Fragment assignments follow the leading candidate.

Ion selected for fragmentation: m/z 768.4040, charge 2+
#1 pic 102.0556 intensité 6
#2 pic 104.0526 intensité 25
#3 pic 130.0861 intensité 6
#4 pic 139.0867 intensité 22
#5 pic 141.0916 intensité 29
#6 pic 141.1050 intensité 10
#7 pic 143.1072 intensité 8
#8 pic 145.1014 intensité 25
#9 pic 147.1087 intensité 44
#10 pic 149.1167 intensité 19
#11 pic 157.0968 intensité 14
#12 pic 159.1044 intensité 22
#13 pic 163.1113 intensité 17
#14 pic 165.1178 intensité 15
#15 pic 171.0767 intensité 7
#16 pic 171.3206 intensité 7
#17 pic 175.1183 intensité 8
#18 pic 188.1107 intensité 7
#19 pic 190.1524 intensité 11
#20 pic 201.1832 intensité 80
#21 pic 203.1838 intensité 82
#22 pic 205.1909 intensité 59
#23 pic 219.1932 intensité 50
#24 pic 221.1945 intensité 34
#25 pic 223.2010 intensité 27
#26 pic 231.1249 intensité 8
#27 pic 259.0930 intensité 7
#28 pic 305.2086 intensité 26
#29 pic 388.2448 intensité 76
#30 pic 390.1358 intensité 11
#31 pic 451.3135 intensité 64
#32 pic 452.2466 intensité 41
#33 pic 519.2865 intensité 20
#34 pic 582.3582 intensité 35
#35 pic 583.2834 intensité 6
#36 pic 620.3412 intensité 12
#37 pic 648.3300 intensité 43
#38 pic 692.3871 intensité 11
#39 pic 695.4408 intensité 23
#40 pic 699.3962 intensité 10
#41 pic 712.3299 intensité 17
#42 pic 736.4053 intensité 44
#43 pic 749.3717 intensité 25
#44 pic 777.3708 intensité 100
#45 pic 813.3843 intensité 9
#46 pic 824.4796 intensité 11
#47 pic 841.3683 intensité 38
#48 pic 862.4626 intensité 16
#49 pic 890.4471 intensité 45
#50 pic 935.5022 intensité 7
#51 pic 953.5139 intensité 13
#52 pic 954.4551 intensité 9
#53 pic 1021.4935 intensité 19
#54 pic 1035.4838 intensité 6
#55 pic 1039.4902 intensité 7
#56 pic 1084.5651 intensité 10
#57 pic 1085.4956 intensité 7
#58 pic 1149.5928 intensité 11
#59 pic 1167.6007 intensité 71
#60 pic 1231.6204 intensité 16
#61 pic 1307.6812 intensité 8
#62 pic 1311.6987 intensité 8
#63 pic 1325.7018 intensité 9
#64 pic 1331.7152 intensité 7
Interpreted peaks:
102.06: imm(E)
104.05: imm(M)
451.31: y1
452.25: b1
519.29: b2-CH4SO
582.36: y2
583.28: b2
648.33: b3-CH4SO
695.44: y3
712.33: b3
736.41: precursor-CH4SO²⁺
777.37: b4-CH4SO
824.48: y4
841.37: b4
953.51: y5
954.46: b5
1021.49: b6-CH4SO
1084.57: y6
1085.50: b6
Candidate sequences:
1) [+304.2054]-M[+15.9949]MEEIMK[+304.2054], probability 0.99
Elemental formula: C51[13C]14H114N14[15N]2O19S3
Calculated mass: 1534.8019 Da
Mass error: -5.5 ppm
Share of listed intensity explained: 34%
Cleavages seen: 6 of 6
Neutral mass: 1534.793 Da

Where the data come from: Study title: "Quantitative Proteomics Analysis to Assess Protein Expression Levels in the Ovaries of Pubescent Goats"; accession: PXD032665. Organism(s): Capra hircus. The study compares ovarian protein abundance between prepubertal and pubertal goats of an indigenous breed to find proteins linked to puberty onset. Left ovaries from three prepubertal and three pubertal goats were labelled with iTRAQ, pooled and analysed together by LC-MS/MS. Conditions of this sample: strain: Anhui white goat; material: ovary; itraq mix: prepubertal and pubertal ovaries. The protease here was trypsin. The mass spectrometer used for acquisition was Q Exactive HF.